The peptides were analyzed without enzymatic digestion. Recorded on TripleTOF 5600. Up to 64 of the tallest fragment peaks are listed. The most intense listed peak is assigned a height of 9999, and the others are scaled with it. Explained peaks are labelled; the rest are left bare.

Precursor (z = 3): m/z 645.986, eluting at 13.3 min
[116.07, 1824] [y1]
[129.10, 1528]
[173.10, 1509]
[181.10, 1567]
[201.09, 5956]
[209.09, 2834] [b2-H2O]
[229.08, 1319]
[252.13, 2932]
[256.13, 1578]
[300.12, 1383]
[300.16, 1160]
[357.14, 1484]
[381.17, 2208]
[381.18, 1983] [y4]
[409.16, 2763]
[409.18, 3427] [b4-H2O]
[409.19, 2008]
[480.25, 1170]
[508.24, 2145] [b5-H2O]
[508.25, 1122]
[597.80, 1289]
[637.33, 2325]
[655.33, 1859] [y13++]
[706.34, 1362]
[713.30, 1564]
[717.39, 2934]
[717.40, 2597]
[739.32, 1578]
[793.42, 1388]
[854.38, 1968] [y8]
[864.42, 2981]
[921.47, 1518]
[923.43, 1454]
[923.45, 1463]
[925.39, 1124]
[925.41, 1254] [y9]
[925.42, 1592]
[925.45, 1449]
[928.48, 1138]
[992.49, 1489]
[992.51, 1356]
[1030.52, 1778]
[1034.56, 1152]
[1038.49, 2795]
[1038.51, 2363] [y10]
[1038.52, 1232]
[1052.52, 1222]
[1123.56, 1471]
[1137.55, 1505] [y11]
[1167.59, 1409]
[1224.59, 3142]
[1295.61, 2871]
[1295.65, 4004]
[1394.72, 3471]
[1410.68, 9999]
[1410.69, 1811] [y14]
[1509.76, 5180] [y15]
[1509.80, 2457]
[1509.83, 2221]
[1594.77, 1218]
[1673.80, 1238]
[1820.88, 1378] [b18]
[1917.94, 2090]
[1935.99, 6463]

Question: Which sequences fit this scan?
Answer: EPAEVTATVLASRDDHGAP [99%]

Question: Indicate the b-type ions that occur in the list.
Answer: b18.